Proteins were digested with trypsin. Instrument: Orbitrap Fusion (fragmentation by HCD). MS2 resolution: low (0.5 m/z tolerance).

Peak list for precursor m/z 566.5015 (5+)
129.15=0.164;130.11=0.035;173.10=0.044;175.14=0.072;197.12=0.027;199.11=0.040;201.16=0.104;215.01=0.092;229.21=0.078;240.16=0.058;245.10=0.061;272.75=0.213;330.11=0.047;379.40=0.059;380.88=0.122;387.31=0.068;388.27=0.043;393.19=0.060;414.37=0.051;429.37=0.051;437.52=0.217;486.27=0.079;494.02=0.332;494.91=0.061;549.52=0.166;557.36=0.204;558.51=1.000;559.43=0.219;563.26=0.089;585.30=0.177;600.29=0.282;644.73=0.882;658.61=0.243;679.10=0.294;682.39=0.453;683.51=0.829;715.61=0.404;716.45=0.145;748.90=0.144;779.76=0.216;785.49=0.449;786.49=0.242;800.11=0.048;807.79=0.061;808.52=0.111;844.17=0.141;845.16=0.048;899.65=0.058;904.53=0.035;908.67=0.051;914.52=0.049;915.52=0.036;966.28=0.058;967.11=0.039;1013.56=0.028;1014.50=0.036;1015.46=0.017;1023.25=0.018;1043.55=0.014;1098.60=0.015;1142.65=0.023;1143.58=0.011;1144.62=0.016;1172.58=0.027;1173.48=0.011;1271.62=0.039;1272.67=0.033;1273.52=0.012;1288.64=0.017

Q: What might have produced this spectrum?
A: VSRLEAELDEEKNTVELLTDRVNR
Match confidence: 0.99

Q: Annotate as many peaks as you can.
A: 175.14 (y1), 272.75 (y4++), 330.11 (y5++), 380.88 (y6++), 393.19 (b7++), 437.52 (y7++), 494.02 (y8++), 557.36 (a5 or y14-H2O+++), 558.51 (y9++), 585.30 (b5), 644.73 (y16+++), 658.61 (y11++), 682.39 (y17+++), 715.61 (y12++), 779.76 (y13++), 785.49 (b7), 786.49 (b7 iso1), 844.17 (y14++), 899.65 (y15-H2O++), 908.67 (y15++), 966.28 (y16++), 1013.56 (b9), 1142.65 (b10), 1143.58 (b10 iso1), 1271.62 (b11), 1272.67 (b11 iso1)